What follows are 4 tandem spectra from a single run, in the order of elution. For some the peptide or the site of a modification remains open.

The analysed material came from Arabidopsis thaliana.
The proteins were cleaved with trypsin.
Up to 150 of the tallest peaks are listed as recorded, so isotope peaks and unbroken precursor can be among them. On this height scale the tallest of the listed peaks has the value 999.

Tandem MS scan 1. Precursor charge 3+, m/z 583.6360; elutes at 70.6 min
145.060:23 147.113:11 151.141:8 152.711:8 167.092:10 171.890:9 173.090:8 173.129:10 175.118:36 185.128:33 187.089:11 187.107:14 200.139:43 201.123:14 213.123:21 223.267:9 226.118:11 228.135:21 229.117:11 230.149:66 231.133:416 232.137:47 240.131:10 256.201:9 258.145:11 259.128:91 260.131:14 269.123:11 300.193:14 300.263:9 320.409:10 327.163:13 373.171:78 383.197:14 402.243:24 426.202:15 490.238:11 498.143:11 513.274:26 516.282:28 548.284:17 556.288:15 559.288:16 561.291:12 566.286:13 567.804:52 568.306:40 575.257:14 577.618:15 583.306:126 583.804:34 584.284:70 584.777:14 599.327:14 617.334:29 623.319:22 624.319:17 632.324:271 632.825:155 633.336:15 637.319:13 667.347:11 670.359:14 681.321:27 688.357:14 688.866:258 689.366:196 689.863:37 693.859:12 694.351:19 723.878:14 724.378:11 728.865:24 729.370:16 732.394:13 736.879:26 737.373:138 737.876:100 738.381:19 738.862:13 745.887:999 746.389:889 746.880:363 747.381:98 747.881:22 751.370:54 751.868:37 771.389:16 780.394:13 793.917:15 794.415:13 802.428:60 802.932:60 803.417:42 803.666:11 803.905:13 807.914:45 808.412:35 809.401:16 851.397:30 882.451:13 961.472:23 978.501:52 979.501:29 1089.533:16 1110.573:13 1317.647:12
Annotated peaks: 175.118 y(1) +R | 402.243 y(3) +LN | 516.282 y(4) +N | 617.334 y(5) +T | 780.394 y(6) +Y | 978.501 y(8) +PT | 567.804 y(9)++ +R | 632.324 y(10)++ +E | 688.866 y(11)++ +I | 145.060 b(1) +[Carbamidomethyl]-S | 258.145 b(2) +L | 373.171 b(3) +D | 771.389 b(6) +IER | 599.327 y(5)-H2O | 961.472 y(8)-NH3 | 559.288 y(9)-NH3++ | 623.319 y(10)-H2O++ | 737.373 y(12)-H2O++ | 793.917 y(13)-H2O++ | 240.131 b(2)-H2O | 230.149 a(2) | 568.306 y(9)++ isotope | 632.825 y(10)++ isotope | 689.366 y(11)++ isotope | 689.863 y(11)++ 2nd isotope | 737.876 y(12)-H2O++ isotope | 738.381 y(12)-H2O++ 2nd isotope | 794.415 y(13)-H2O++ isotope | 979.501 y(8) isotope
Call: [Carbamidomethyl]-SLDIERPTYTNLNR
ID confidence: 0.85

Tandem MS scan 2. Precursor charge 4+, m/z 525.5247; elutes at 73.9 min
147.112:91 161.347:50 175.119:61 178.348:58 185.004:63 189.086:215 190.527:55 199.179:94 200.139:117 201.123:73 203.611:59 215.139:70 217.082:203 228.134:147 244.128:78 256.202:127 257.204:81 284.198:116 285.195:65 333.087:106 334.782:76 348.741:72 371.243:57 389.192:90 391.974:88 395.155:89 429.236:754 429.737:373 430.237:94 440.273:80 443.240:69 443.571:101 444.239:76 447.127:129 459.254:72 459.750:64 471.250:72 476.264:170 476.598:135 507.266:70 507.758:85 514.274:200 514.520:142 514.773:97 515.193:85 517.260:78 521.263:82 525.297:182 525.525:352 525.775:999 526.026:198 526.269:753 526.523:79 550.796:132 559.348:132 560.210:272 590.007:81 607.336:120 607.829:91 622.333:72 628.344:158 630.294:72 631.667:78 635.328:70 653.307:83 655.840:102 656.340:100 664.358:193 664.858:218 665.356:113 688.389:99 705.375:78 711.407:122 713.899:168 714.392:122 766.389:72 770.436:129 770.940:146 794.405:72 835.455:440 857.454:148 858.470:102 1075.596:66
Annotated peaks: 147.112 y(1) +K | 857.454 y(7) | 429.236 y(7)++ | 550.796 y(9)++ +KD | 607.336 y(10)++ +L | 664.358 y(11)++ +N | 443.240 y(11)+++ | 713.899 y(12)++ +V | 476.264 y(12)+++ | 770.436 y(13)++ +L | 333.087 b(2) +[Carbamidomethyl]-C[Carbamidomethyl]D | 447.127 b(3) +N | 560.210 b(4) +L | 655.840 y(11)-NH3++ | 705.375 y(12)-NH3++ | 521.263 precursor-NH3++++ | 525.525 precursor++++ | 429.737 y(7)++ isotope | 430.237 y(7)++ 2nd isotope | 443.571 y(11)+++ isotope | 476.598 y(12)+++ isotope | 656.340 y(11)-NH3++ isotope | 664.858 y(11)++ isotope | 665.356 y(11)++ 2nd isotope | 770.940 y(13)++ isotope
Call: [Carbamidomethyl]-C[Carbamidomethyl]DNLLVNLKDPSRPIC[Carbamidomethyl]K
ID confidence: 0.70

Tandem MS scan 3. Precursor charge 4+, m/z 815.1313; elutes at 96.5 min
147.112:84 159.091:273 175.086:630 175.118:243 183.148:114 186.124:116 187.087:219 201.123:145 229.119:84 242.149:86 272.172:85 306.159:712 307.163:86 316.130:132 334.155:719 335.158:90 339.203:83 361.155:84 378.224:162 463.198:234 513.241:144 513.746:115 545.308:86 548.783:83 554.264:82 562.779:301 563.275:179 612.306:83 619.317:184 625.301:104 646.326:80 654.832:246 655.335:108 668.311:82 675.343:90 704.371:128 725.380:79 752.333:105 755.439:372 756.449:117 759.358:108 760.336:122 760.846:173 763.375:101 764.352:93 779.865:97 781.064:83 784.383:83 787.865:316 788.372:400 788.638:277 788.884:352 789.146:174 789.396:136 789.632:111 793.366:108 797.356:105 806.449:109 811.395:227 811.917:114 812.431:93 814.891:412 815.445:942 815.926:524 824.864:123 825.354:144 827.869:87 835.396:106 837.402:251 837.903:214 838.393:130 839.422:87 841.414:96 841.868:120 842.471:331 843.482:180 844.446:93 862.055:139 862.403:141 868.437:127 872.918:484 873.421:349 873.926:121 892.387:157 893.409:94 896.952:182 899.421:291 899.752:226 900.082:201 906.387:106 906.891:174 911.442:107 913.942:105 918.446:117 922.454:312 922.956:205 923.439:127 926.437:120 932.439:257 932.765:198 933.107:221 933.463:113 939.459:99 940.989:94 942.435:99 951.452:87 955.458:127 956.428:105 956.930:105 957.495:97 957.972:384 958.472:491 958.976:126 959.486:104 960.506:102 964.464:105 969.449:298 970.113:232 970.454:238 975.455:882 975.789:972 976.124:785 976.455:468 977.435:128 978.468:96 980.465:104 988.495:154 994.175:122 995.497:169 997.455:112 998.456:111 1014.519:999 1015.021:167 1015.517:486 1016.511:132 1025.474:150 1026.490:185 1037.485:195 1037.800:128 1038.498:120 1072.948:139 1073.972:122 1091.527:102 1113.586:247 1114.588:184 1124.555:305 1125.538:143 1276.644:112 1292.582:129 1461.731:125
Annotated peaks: 175.118 y(1) +R | 545.308 y(4) +QLE | 755.439 y(6) +PL | 378.224 y(6)++ | 842.471 y(7) +S | 957.495 y(8) +D | 1014.519 y(9) +G | 1113.586 y(10) +V | 1276.644 y(11) +Y | 1461.731 y(13) +GQ | 964.464 y(17)++ | 899.421 y(23)+++ | 932.439 y(24)+++ +V | 975.455 y(25)+++ +E | 1037.485 y(26)+++ +W | 334.155 b(2) +FW | 463.198 b(3) +E | 675.343 b(5) +VI | 1072.948 b(17)++ | 548.783 y(10)-NH3++ | 841.414 y(15)-H2O++ | 955.458 y(17)-H2O++ | 306.159 a(2) | 339.203 internal PLQ | 159.091 immonium W | 307.163 a(2) isotope | 335.158 b(2) isotope | 756.449 y(6) isotope | 843.482 y(7) isotope | 899.752 y(23)+++ isotope | 900.082 y(23)+++ 2nd isotope | 932.765 y(24)+++ isotope | 933.107 y(24)+++ 2nd isotope | 975.789 y(25)+++ isotope | 976.124 y(25)+++ 2nd isotope | 976.455 y(25)+++ 3rd isotope | 1015.517 y(9) isotope | 1114.588 y(10) isotope
Call: FWEVIC[Carbamidomethyl]DEH[Carbamidomethyl]GIDHTGQYVGDSPLQLER
ID confidence: 0.40
Alternatives: FWEVIC[Carbamidomethyl]DEHGIDH[Carbamidomethyl]TGQYVGDSPLQLER - 0.20; FWEVIC[Carbamidomethyl]DE[Carbamidomethyl]HGIDHTGQYVGDSPLQLER - 0.10
The peaks do not settle the modification site.

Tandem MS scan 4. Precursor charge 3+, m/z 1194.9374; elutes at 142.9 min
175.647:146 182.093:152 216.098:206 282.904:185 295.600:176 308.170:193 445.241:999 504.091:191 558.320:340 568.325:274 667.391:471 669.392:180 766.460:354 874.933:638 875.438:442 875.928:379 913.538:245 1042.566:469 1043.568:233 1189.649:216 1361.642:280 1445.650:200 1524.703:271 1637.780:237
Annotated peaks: 445.241 y(4) | 558.320 y(5) +L | 308.170 b(2) +[Carbamidomethyl]-HL | 568.325 b(4) +FL | 667.391 b(5) +V | 766.460 b(6) +V | 913.538 b(7) +F | 1042.566 b(8) +E | 1189.649 b(9) +F | 874.933 b(15)++ | 216.098 internal TN | 875.438 b(15)++ isotope | 1043.568 b(8) isotope
Call: [Carbamidomethyl]-HLFLVVFEFSGATNEVVLYWENTGSQLPNSK
ID confidence: 0.30
Alternatives: H[Carbamidomethyl]LFLVVFEFSGATNEVVLYWENTGSQLPNSK - 0.05
The peaks do not settle the modification site.